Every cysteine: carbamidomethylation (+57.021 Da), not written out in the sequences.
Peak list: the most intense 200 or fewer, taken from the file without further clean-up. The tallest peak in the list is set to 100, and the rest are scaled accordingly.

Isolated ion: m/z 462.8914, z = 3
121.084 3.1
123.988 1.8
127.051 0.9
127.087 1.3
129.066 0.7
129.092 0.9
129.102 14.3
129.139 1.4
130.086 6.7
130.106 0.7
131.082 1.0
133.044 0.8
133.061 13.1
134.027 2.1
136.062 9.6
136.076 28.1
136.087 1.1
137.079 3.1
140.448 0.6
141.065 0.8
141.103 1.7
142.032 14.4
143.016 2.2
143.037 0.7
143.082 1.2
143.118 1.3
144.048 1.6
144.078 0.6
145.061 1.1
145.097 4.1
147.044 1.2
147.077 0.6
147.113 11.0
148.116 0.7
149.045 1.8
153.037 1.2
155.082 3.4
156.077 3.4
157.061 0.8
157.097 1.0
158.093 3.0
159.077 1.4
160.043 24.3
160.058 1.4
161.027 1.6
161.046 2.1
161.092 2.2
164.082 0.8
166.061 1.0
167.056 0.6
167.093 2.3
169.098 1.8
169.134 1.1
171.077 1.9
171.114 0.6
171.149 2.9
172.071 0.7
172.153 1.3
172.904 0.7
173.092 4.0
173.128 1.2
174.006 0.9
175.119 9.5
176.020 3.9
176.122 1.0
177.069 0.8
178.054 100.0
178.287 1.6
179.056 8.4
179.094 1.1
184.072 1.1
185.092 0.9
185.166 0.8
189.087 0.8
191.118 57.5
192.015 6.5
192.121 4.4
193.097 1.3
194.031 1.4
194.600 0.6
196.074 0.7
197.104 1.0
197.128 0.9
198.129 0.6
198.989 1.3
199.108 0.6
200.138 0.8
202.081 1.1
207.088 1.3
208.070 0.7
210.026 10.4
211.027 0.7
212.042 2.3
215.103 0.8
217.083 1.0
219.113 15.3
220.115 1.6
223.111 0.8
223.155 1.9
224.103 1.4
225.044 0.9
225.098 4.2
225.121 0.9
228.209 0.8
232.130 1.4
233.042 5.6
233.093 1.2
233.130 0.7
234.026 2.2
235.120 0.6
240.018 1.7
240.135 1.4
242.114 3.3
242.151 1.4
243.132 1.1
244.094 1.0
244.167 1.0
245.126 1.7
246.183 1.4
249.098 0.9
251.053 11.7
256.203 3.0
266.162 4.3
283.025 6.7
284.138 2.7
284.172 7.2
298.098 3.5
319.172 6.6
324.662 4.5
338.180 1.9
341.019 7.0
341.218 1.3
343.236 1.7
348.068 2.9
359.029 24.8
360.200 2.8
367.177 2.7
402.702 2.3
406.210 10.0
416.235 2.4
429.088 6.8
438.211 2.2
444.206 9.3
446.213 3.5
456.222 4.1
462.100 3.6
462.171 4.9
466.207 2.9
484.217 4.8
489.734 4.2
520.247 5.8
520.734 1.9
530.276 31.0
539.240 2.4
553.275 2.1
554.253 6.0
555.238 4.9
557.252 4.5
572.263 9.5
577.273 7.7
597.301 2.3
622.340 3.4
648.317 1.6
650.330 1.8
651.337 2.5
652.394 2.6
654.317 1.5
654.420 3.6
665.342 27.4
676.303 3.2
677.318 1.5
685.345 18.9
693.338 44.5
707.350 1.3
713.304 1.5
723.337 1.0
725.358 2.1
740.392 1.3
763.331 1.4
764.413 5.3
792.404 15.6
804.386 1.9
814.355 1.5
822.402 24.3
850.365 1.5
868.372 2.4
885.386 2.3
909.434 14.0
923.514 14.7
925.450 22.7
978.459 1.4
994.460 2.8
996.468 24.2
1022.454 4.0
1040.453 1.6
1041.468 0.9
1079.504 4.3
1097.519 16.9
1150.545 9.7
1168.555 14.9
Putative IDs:
  AFATSSHLQCHK (99%)
PTMs: only the fixed ones | Chemical formula: C59H91N19O18S | Monoisotopic mass: 1385.6510 Da | Precursor mass error: +1.0 ppm | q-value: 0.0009 | Source protein: Zinc finger protein 997 (Zfp997, A0A571BGF1) | Species: Mus musculus
Assignments: 191.118 a2, 822.402 y6, 996.468 y8, 925.450 b9-H2O, 685.345 y5, 1097.519 y9, 219.113 b2, 1168.555 y10, 129.102 y1-H2O, 909.434 y7, 147.113 y1, 1150.545 y10-H2O, 572.263 y4, 444.206 y3, 284.172 y2, 130.086 y1-NH3, 554.253 y4-H2O, 555.238 y4-NH3, 192.121 a2 isotope, 266.162 y2-H2O, 1079.504 y9-H2O, 489.734 y8-H2O++, 446.213 y7-H2O++, 539.240 internal HLQC, 338.180 internal SHL, 220.115 b2 isotope, 978.459 y8-H2O, 133.044 imm. C(cam), 130.106 y1-H2O isotope, 148.116 y1 isotope

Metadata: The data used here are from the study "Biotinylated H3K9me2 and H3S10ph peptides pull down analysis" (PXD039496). Source organism: Mus musculus. Digestion of the proteins employed trypsin. Spectra from Orbitrap Fusion Lumos. Multiply charged fragments may be listed at their singly charged m/z, since the data were charge-deconvoluted.